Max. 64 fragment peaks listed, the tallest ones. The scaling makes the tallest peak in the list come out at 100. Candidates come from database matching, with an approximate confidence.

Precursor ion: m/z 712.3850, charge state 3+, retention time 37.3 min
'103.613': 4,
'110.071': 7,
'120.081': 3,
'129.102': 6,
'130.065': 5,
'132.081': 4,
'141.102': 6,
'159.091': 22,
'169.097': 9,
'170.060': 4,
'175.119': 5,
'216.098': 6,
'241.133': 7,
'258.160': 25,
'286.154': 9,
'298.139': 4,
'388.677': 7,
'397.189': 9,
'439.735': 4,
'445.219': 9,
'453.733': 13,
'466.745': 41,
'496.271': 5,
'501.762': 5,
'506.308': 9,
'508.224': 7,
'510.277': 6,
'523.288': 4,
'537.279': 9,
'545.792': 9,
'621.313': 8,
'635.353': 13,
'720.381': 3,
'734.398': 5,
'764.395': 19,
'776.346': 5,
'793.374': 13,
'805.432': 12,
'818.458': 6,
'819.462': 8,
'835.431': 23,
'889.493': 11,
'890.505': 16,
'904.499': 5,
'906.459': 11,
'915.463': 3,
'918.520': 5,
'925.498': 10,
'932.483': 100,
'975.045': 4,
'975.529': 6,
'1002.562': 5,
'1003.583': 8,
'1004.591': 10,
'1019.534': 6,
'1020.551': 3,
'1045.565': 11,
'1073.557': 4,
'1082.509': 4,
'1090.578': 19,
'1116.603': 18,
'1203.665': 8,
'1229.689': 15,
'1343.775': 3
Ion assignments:
175.119: y(1) +R
506.308: y(4) +FAL
635.353: y(5) +E
764.395: y(6) +E
835.431: y(7) +A
932.483: y(8) +P
466.745: y(8)^2
1045.565: y(9) +L
523.288: y(9)^2
1116.603: y(10) +A
1229.689: y(11) +I
925.498: y(16)^2
286.154: b(2) +WV
793.374: b(6)
397.189: b(6)^2
906.459: b(7) +I
453.733: b(7)^2
1019.534: b(8) +I
510.277: b(8)^2
1090.578: b(9) +A
545.792: b(9)^2
1203.665: b(10) +L
915.463: y(8)-NH3
776.346: b(6)-NH3
388.677: b(6)-NH3^2
445.219: b(7)-NH3^2
501.762: b(8)-NH3^2
1073.557: b(9)-NH3
537.279: b(9)-NH3^2
258.160: a(2)
141.102: internal PA-CO
169.097: internal PA
298.139: internal PAE
508.224: internal NQQH
110.071: immonium H
120.081: immonium F
159.091: immonium W
ID: WVNQQHIIALPAEEFALR (99%)
Modified residues: none; Formula: C99H151N27O26; Error: +0.4 ppm; Explained intensity: 75%; Bond coverage: 11 of 17; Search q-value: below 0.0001; Protein match: Glutamate--tRNA ligase (gltX, B2UN91); Order not fixed by the main ion series: W1-V2, N3-H6, F15-L17

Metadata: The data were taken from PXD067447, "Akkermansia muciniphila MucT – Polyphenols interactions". The material is from Akkermansia muciniphila ATCC BAA-835. Peptides were produced with trypsin as the protease. Spectra were recorded on Orbitrap Exploris 480 using HCD fragmentation.